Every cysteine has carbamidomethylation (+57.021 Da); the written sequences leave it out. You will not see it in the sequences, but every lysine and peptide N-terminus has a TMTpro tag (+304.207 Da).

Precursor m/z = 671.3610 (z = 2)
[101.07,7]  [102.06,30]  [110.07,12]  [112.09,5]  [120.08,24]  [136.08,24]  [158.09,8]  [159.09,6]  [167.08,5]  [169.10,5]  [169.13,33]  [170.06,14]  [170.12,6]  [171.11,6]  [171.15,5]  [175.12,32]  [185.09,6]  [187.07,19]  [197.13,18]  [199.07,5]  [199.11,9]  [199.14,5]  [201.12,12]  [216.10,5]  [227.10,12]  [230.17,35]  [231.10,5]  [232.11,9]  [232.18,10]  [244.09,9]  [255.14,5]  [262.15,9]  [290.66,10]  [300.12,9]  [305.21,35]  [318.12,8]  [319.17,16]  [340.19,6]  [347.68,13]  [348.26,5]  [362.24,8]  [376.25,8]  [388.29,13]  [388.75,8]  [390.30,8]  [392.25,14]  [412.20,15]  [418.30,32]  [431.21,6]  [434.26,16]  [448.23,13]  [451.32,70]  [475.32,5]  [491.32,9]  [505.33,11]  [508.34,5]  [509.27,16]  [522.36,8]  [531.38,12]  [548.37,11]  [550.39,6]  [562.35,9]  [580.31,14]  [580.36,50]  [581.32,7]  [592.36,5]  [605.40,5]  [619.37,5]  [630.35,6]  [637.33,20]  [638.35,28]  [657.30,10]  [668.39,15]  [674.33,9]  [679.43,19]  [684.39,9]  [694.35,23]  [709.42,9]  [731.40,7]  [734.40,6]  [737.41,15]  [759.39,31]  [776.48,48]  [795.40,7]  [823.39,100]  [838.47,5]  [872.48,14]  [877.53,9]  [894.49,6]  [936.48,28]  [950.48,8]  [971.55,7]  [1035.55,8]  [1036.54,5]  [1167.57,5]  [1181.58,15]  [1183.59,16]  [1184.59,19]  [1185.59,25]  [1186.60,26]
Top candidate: SLYPELCR
Probability correct: 90%
Cleavages seen: 5 of 7 | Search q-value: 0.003 | Observed mass: 1340.707 Da | Stretches of unproven order: P4-E5, L6-C7
Matched peaks:
- immonium E, 102.06
- immonium R-NH3, 112.09
- immonium Y, 136.08
- y1-NH3, 158.09
- y1, 175.12
- intact tag, 305.21
- y2-NH3, 318.12
- b1, 392.25
- y3-NH3, 431.21
- y3, 448.23
- b2, 505.33
- y5-NH3, 657.30
- b3, 668.39
- y5, 674.33
- b5, 894.49
- y7, 950.48
Probable co-eluting peptide: GM[Oxidation]AGGEIVVTPVEK (3+, m/z 671.05): y1 451.32, b2 509.27, b3 580.31, y2 580.36, b4 637.33, y3 679.43, b5 694.35, y4 776.48, b6 823.39, y5 877.53, b7 936.48, b8 1035.55

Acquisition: Taxonomy: Arabidopsis thaliana. Sample details: material: seedlings; medium: MS solid medium. Proteins were proteolysed with trypsin. Fragmentation by HCD; spectra measured on Q Exactive HF.